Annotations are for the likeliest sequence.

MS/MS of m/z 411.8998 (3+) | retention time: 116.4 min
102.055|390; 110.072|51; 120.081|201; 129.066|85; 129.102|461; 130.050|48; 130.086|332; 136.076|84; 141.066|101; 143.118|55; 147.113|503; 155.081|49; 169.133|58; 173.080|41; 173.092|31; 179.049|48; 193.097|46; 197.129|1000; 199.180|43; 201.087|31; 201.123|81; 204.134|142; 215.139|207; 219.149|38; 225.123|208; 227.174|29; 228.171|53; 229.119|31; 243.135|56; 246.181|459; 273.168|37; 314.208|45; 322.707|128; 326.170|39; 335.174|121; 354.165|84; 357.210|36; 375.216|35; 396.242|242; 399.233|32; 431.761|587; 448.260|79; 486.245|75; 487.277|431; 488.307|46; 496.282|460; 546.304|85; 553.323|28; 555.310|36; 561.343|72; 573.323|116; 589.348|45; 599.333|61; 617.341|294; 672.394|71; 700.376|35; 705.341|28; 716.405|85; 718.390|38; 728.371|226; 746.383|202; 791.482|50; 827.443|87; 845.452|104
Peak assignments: {"a_1": 102.06, "immonium F": 120.08, "y_1-H2O": 129.10, "y_1-NH3": 130.09, "y_1": 147.11, "internal EA-CO": 173.09, "internal EA": 201.09, "internal EV-CO": 201.12, "a_2": 215.14, "b_2-H2O": 225.12, "y_2-H2O": 228.17, "internal EV": 229.12, "b_2": 243.14, "y_2": 246.18, "y_5 2+": 322.71, "b_3-H2O": 354.17, "y_3-H2O": 357.21, "internal AFR": 375.22, "y_6 2+": 396.24, "internal RLE": 399.23, "y_7 2+": 431.76, "b_8-NH3 2+": 486.25, "y_8-H2O 2+": 487.28, "y_4": 488.31, "y_8 2+": 496.28, "internal FRLE": 546.30, "parent 2+": 617.34, "a_6": 718.39, "b_6-H2O": 728.37, "b_6": 746.38, "y_6": 791.48}
Candidates, best first:
#1 ELEAFRLEVK | 0.99
PTMs: none | Precursor mass error: +0.9 ppm | Intensity explained: 67% | Protein: A-kinase anchor protein 9 (AKAP9, Q99996) | Residues: 3188-3197 | Precursor neutral mass: 1232.678 Da

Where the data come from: The sample comes from Homo sapiens. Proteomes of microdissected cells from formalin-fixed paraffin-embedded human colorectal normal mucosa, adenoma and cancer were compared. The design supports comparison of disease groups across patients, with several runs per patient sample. Recorded for this sample: material: colorectal tissue, microdissected cells (FFPE); clinical group: adenoma. Proteins were proteolysed with trypsin. The fragments were produced by HCD.